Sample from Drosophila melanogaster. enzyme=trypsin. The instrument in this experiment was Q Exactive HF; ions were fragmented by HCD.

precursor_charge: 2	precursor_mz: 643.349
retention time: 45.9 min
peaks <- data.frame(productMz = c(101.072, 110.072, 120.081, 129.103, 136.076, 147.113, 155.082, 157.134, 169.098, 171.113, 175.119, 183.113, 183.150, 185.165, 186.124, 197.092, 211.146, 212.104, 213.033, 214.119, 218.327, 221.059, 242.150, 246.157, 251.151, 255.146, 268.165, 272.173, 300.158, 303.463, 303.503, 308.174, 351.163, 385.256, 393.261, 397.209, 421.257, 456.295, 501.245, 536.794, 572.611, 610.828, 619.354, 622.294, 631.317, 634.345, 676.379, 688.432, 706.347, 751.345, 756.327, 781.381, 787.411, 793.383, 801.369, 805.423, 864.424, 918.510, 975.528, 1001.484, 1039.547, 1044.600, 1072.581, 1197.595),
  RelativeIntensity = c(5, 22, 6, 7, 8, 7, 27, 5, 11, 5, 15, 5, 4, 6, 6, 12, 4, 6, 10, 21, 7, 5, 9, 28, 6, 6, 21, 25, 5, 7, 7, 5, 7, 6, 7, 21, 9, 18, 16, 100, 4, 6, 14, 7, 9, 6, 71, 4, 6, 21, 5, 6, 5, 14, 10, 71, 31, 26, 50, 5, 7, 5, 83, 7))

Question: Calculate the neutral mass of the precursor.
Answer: (m/z − 1.00728) × 2 = 1284.683 Da.

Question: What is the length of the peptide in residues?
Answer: Residues: 12.

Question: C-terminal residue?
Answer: Arginine, i.e. R.

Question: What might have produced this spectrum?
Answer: VNPGLEGYALPR
Assignment confidence: 0.99
Not ruled out: none

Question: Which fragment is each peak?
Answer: [(136.076, "imm(Y)"), (155.082, "int(PG)"), (171.113, "int(GL)"), (175.119, "y1"), (183.150, "int(LP-28)"), (186.124, "a2"), (197.092, "b2-17"), (211.146, "int(LP)"), (212.104, "int(NP)"), (214.119, "b2"), (255.146, "y2-17"), (268.165, "int(PGL)"), (272.173, "y2"), (300.158, "int(GLE)"), (351.163, "b4-17"), (385.256, "y3"), (397.209, "int(PGLE)"), (456.295, "y4"), (536.794, "y10^2"), (619.354, "y5"), (634.345, "parent-18^2"), (676.379, "y6"), (787.411, "y7-18"), (805.423, "y7"), (918.510, "y8"), (975.528, "y9"), (1072.581, "y10")]

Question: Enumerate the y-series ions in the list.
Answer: y1, y2, y3, y4, y5, y6, y7, y8, y9 and y10.